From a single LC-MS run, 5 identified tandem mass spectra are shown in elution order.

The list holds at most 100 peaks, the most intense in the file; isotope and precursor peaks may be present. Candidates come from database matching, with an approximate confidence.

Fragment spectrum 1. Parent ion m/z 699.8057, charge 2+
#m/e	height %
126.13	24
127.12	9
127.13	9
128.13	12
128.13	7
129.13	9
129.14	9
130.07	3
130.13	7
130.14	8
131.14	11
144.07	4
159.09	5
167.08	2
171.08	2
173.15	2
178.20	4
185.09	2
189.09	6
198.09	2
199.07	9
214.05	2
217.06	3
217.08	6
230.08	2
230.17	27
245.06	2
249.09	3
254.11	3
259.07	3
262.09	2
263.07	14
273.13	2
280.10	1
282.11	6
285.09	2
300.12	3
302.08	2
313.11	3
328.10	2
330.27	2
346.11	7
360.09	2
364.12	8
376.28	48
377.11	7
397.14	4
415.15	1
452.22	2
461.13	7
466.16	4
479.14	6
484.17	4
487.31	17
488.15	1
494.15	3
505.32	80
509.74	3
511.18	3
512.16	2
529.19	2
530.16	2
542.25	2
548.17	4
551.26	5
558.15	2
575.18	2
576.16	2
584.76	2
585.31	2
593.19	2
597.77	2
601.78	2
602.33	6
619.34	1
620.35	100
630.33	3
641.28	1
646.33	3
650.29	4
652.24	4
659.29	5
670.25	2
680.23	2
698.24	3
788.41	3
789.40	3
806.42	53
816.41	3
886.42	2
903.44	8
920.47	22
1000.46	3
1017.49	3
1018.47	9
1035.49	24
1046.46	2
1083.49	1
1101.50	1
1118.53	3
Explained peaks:
* 376.28 = y1+
* 505.32 = y2+
* 620.35 = y3+
* 806.42 = y4+
* 920.47 = y5+
* 1035.49 = y6+
* 217.08 = b2+
* 364.12 = b3+
* 479.14 = b4+
* 593.19 = b5+
* 487.31 = y2-H2O+
* 602.33 = y3-H2O+
* 788.41 = y4-H2O+
* 789.40 = y4-NH3+
* 903.44 = y5-NH3+
* 452.22 = y5-NH3++
* 1017.49 = y6-H2O+
* 1018.47 = y6-NH3+
* 509.74 = y6-NH3++
* 1118.53 = y7-CH4SO+
* 199.07 = b2-H2O+
* 300.12 = b3-CH4SO+
* 346.11 = b3-H2O+
* 415.15 = b4-CH4SO+
* 461.13 = b4-H2O+
* 529.19 = b5-CH4SO+
* 575.18 = b5-H2O+
* 576.16 = b5-NH3+
* 189.09 = a2+
* 230.08 = internal DN
* 249.09 = internal TM[+15.9949]
* 263.07 = internal M[+15.9949]D
* 377.11 = internal M[+15.9949]DN
* 159.09 = Imm-W
* 230.17 = tag ion
* 126.13 = reporter ion
* 127.12 = reporter ion
* 127.13 = reporter ion
* 128.13 = reporter ion
* 128.13 = reporter ion
* 129.13 = reporter ion
* 129.14 = reporter ion
* 130.13 = reporter ion
* 130.14 = reporter ion
* 131.14 = reporter ion
Shortlist:
1. DTM[+15.9949]DNWDEK[+229.1629]	99%
Explained intensity: 81%
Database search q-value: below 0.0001
Observed mass: 1397.597 Da
Residues the ladder does not order: D1-T2

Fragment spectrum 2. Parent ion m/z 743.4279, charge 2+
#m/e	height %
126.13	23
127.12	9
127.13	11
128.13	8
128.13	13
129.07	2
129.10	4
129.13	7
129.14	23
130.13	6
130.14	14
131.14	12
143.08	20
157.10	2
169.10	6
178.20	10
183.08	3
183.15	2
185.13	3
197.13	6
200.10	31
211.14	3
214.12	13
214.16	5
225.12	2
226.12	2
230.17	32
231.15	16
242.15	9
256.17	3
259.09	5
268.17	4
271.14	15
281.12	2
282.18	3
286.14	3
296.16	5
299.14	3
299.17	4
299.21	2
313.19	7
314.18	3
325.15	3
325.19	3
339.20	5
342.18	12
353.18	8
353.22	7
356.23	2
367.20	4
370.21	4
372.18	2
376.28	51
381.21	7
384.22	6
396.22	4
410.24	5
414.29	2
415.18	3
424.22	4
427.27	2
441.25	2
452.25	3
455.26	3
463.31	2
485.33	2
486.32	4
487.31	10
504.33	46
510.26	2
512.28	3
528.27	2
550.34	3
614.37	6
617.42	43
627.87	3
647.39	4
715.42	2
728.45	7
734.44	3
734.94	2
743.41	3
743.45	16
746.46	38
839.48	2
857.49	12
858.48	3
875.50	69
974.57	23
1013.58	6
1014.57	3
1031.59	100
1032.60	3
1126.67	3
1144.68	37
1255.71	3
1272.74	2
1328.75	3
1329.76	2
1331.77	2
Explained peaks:
* 376.28 = y1+
* 504.33 = y2+
* 617.42 = y3+
* 746.46 = y4+
* 875.50 = y5+
* 974.57 = y6+
* 1031.59 = y7+
* 1144.68 = y8+
* 1272.74 = y9+
* 143.08 = b2+
* 214.12 = b3+
* 342.18 = b4+
* 455.26 = b5+
* 512.28 = b6+
* 486.32 = y2-H2O+
* 487.31 = y2-NH3+
* 728.45 = y4-H2O+
* 857.49 = y5-H2O+
* 858.48 = y5-NH3+
* 1013.58 = y7-H2O+
* 1014.57 = y7-NH3+
* 1126.67 = y8-H2O+
* 1255.71 = y9-NH3+
* 627.87 = y9-H2O++
* 325.15 = b4-NH3+
* 314.18 = a4+
* 427.27 = a5+
* 129.10 = internal GV-CO
* 157.10 = internal GV
* 200.10 = internal AQ
* 214.16 = internal QL-CO
* 242.15 = internal QL
* 259.09 = internal EE
* 271.14 = internal AAQ
* 286.14 = internal GVE
* 299.17 = internal QLG
* 313.19 = internal AQL
* 370.21 = internal AQLG
* 372.18 = internal EEL
* 384.22 = internal AAQL
* 415.18 = internal GVEE
* 230.17 = tag ion
* 126.13 = reporter ion
* 127.12 = reporter ion
* 127.13 = reporter ion
* 128.13 = reporter ion
* 128.13 = reporter ion
* 129.13 = reporter ion
* 129.14 = reporter ion
* 130.13 = reporter ion
* 130.14 = reporter ion
* 131.14 = reporter ion
* 1032.60 = y7+ isotope
Shortlist:
1. AAAQLGVEELQK[+229.1629]	99%
Explained intensity: 80%
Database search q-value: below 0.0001
Observed mass: 1484.841 Da
Residues the ladder does not order: none

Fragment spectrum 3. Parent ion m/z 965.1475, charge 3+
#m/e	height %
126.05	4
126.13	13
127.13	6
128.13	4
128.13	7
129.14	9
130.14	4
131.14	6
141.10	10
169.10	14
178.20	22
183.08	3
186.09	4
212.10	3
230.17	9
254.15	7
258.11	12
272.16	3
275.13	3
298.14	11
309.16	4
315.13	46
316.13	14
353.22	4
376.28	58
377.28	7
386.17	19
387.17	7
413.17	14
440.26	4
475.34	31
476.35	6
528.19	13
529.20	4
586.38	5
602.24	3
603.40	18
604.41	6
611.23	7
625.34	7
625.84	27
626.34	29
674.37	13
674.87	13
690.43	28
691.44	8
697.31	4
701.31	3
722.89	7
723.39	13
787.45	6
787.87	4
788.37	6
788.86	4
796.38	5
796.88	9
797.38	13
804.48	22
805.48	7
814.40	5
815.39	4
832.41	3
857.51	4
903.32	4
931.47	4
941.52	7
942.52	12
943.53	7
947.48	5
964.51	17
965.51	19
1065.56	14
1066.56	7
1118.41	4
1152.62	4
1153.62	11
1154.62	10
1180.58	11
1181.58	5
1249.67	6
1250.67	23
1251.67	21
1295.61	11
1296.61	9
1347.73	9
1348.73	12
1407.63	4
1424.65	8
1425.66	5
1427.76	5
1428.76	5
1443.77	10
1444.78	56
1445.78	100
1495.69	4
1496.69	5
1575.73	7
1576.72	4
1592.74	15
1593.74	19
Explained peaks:
* 376.28 = y1+
* 475.34 = y2+
* 603.40 = y3+
* 690.43 = y4+
* 804.48 = y5+
* 1065.56 = y7+
* 1180.58 = y8+
* 1295.61 = y9+
* 1424.65 = y10+
* 1495.69 = y11+
* 1592.74 = y12+
* 796.88 = y12++
* 832.41 = b8+
* 931.47 = b9+
* 586.38 = y3-NH3+
* 787.45 = y5-NH3+
* 947.48 = y6-NH3+
* 1407.63 = y10-NH3+
* 1575.73 = y12-NH3+
* 787.87 = y12-H2O++
* 788.37 = y12-NH3++
* 169.10 = b2-H2O+
* 701.31 = b7-H2O+
* 814.40 = b8-H2O+
* 815.39 = b8-NH3+
* 254.15 = internal ALS-H2O
* 272.16 = internal ALS
* 298.14 = internal PAE
* 413.17 = internal PAED
* 528.19 = internal PAEDD
* 230.17 = tag ion
* 126.13 = reporter ion
* 127.13 = reporter ion
* 128.13 = reporter ion
* 128.13 = reporter ion
* 129.14 = reporter ion
* 130.14 = reporter ion
* 131.14 = reporter ion
* 377.28 = y1+ isotope
* 476.35 = y2+ isotope
* 529.20 = internal PAEDD isotope
* 604.41 = y3+ isotope
* 691.44 = y4+ isotope
* 788.86 = y12-NH3++ isotope
* 797.38 = y12++ isotope
* 805.48 = y5+ isotope
* 1066.56 = y7+ isotope
* 1181.58 = y8+ isotope
* 1296.61 = y9+ isotope
* 1425.66 = y10+ isotope
* 1496.69 = y11+ isotope
* 1576.72 = y12-NH3+ isotope
* 1593.74 = y12+ isotope
Shortlist:
1. VSTTENSLVALSVPAEDDTC[+57.0215]NSQVK[+229.1629]	99%
Explained intensity: 45%
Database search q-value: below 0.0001
Observed mass: 2892.421 Da
Residues the ladder does not order: V1-L8, A10-V13, T19-C20

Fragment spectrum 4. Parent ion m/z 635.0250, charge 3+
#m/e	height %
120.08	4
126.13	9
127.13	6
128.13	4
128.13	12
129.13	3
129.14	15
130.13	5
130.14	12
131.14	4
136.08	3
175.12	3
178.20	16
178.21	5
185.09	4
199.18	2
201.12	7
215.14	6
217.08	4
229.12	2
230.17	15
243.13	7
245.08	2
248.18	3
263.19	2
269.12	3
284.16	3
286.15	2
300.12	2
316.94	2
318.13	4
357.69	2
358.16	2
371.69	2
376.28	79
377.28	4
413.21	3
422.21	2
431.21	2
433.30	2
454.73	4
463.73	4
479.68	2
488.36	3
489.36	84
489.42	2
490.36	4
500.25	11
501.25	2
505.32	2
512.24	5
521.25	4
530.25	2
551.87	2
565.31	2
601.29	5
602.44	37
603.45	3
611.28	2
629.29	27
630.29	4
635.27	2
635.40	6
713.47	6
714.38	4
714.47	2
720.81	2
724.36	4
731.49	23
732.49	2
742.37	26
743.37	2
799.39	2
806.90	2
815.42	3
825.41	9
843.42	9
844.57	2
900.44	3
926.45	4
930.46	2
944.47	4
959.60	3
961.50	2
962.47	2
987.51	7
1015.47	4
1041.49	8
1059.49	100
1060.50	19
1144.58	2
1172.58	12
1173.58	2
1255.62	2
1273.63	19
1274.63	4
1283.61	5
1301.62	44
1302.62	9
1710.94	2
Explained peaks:
* 376.28 = y1+
* 489.36 = y2+
* 602.44 = y3+
* 731.49 = y4+
* 844.57 = y5+
* 959.60 = y6+
* 286.15 = b2+
* 500.25 = b4+
* 629.29 = b5+
* 742.37 = b6+
* 371.69 = b6++
* 843.42 = b7+
* 422.21 = b7++
* 944.47 = b8+
* 1059.49 = b9+
* 530.25 = b9++
* 1172.58 = b10+
* 1301.62 = b11+
* 713.47 = y4-H2O+
* 269.12 = b2-NH3+
* 611.28 = b5-H2O+
* 724.36 = b6-H2O+
* 825.41 = b7-H2O+
* 413.21 = b7-H2O++
* 926.45 = b8-H2O+
* 463.73 = b8-H2O++
* 1041.49 = b9-H2O+
* 521.25 = b9-H2O++
* 1283.61 = b11-H2O+
* 601.29 = a5+
* 714.38 = a6+
* 815.42 = a7+
* 1144.58 = a10+
* 1273.63 = a11+
* 201.12 = internal DL-CO
* 215.14 = internal LT
* 217.08 = internal TD
* 229.12 = internal DL
* 243.13 = internal EL
* 245.08 = internal DE
* 300.12 = internal TTD-H2O
* 318.13 = internal TTD
* 358.16 = internal DEL
* 431.21 = internal LTTD
* 230.17 = tag ion
* 126.13 = reporter ion
* 127.13 = reporter ion
* 128.13 = reporter ion
* 128.13 = reporter ion
* 129.13 = reporter ion
* 129.14 = reporter ion
* 130.13 = reporter ion
* 130.14 = reporter ion
* 131.14 = reporter ion
* 377.28 = y1+ isotope
* 490.36 = y2+ isotope
* 501.25 = b4+ isotope
* 603.45 = y3+ isotope
* 630.29 = b5+ isotope
* 714.47 = y4-H2O+ isotope
* 732.49 = y4+ isotope
* 743.37 = b6+ isotope
* 1060.50 = b9+ isotope
* 1173.58 = b10+ isotope
* 1274.63 = a11+ isotope
* 1302.62 = b11+ isotope
Shortlist:
1. ERVDELTTDLEILK[+229.1629]	99%
Explained intensity: 87%
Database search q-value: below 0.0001
Observed mass: 1902.053 Da
Residues the ladder does not order: E1-R2, V3-D4

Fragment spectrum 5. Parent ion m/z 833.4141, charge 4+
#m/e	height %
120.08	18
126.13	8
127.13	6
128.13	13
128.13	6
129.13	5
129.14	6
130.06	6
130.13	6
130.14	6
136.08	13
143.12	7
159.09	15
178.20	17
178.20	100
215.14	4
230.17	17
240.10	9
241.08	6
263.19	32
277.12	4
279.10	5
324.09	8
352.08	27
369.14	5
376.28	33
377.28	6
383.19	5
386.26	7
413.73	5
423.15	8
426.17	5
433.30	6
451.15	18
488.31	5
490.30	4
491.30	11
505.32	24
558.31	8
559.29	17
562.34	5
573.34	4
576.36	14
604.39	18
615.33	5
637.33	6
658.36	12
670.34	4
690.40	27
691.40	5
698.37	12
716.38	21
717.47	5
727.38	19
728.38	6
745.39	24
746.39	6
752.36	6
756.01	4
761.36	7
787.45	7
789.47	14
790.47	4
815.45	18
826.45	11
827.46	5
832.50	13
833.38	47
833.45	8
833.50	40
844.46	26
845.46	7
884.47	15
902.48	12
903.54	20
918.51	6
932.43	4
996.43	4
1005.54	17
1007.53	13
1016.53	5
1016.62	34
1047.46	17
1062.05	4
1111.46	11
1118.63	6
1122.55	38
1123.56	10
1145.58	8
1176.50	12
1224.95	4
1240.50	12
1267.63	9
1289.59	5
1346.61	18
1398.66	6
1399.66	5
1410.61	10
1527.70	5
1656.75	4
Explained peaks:
* 376.28 = y1+
* 505.32 = y2+
* 576.36 = y3+
* 690.40 = y4+
* 789.47 = y5+
* 918.51 = y6+
* 1005.54 = y7+
* 1118.63 = y8+
* 559.29 = b3+
* 658.36 = b4+
* 745.39 = b5+
* 844.46 = b6+
* 1007.53 = b7+
* 1122.55 = b8+
* 1398.66 = b10+
* 1527.70 = b11+
* 1656.75 = b12+
* 727.38 = b5-H2O+
* 826.45 = b6-H2O+
* 426.17 = internal YDF
* 120.08 = Imm-F
* 136.08 = Imm-Y
* 230.17 = tag ion
* 126.13 = reporter ion
* 127.13 = reporter ion
* 128.13 = reporter ion
* 128.13 = reporter ion
* 129.13 = reporter ion
* 129.14 = reporter ion
* 130.13 = reporter ion
* 130.14 = reporter ion
* 377.28 = y1+ isotope
* 691.40 = y4+ isotope
* 728.38 = b5-H2O+ isotope
* 746.39 = b5+ isotope
* 790.47 = y5+ isotope
* 827.46 = b6-H2O+ isotope
* 845.46 = b6+ isotope
* 1123.56 = b8+ isotope
* 1399.66 = b10+ isotope
Shortlist:
1. [+229.1629]-DVDVSVYDFEEEQQEGLLSEVNAEK[+229.1629] isolated at M+1	99%
Explained intensity: 39%
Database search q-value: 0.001
Observed mass: 3329.627 Da (M+1 peak)
Residues the ladder does not order: D1-D3, F9-E10, Q13-L17

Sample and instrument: Organism: Mus musculus. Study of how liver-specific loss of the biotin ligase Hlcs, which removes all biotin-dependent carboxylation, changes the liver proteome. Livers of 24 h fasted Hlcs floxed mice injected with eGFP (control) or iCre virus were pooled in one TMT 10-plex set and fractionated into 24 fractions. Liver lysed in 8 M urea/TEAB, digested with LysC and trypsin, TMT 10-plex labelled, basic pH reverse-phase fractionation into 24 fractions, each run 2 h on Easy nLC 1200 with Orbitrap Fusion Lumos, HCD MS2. Experimental condition: run type: fraction series; material: liver; genotype: Hlcs floxed; time: 24 h fasted; tmt mix: eGFP-injected control and iCre-injected Hlcs liver knockout; fraction: 22. Proteolytic enzyme: trypsin. Setup: Orbitrap Fusion Lumos, HCD.